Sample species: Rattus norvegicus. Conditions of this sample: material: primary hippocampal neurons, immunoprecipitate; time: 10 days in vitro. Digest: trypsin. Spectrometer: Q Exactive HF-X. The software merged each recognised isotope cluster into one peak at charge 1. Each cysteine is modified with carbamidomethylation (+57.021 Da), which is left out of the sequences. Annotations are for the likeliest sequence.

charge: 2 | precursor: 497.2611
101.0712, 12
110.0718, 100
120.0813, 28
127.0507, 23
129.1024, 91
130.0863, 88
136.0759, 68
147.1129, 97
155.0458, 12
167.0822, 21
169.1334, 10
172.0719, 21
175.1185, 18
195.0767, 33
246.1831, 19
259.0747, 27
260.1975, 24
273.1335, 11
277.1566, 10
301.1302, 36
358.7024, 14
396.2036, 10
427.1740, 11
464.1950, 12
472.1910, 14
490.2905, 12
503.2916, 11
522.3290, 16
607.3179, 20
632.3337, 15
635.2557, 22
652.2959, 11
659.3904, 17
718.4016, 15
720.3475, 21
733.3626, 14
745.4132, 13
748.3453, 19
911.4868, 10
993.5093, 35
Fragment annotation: 147.1129 y1+, 246.1831 y2+, 522.3290 y4+, 659.3904 y5+, 172.0719 b2+, 472.1910 b4+, 635.2557 b5+, 748.3453 b6+, 129.1024 y1-H2O+, 130.0863 y1-NH3+, 155.0458 b2-NH3+, 720.3475 a6+, 993.5093 precursor+, 273.1335 int YH-CO, 277.1566 int YL, 301.1302 int YH, 464.1950 int YHY, 110.0718 Imm-H, 136.0759 Imm-Y
Best candidate: GNYHYLVK
P(correct): 99%
Share of listed intensity explained: 67%
Backbone bonds with an ion: 6 of 7
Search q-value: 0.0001
Measured neutral mass: 992.508 Da
Residues whose order the peaks leave open: G1-N2